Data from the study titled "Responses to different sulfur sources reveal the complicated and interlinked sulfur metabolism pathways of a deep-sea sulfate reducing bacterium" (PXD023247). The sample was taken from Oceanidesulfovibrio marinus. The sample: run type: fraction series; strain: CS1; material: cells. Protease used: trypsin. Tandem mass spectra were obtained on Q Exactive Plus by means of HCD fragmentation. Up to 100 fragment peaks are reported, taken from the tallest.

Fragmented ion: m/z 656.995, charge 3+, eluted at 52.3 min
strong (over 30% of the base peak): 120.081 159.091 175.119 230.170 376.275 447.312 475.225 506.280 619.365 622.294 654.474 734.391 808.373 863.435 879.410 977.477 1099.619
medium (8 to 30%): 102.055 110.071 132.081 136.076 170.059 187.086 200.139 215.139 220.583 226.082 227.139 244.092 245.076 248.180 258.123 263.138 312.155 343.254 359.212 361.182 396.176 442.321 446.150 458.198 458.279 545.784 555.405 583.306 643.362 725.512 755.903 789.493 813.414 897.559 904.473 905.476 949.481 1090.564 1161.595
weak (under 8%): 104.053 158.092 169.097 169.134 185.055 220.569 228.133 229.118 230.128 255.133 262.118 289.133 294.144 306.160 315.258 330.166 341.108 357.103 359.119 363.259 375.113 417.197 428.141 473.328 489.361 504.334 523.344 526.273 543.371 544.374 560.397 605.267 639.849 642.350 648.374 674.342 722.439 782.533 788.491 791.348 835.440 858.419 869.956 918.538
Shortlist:
1) (tmt)-EFLDENLAWFNGER (99%)
Modifications: a TMT 6/10/11-plex tag on the N-terminus
Molecular formula: C87[13C]4H130N21[15N]O27
Calculated monoisotopic mass: 1967.9580 Da
Matched intensity: 60%
Bonds covered: 12 of 13
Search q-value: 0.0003
Measured neutral mass: 1967.963 Da
Peak assignments:
mz,ion
102.055,imm E
120.081,imm F
158.092,y1-NH3
159.091,imm W
175.119,y1
200.139,internal NL-CO
226.082,internal EN-H2O
228.133,internal NL
229.118,internal LD
230.128,internal AW-CO
230.170,tag ion
244.092,internal EN
245.076,internal DE
258.123,internal AW
262.118,internal FN
341.108,internal DEN-H2O
359.119,internal DEN
359.212,b1
361.182,y3
396.176,y6-NH3++
458.198,y4-NH3
475.225,y4
506.280,b2
605.267,y5-NH3
619.365,b3
622.294,y5
734.391,b4
791.348,y6-NH3
808.373,y6
835.440,a5
863.435,b5
879.410,y7
949.481,a6
977.477,b6
1090.564,b7
1161.595,b8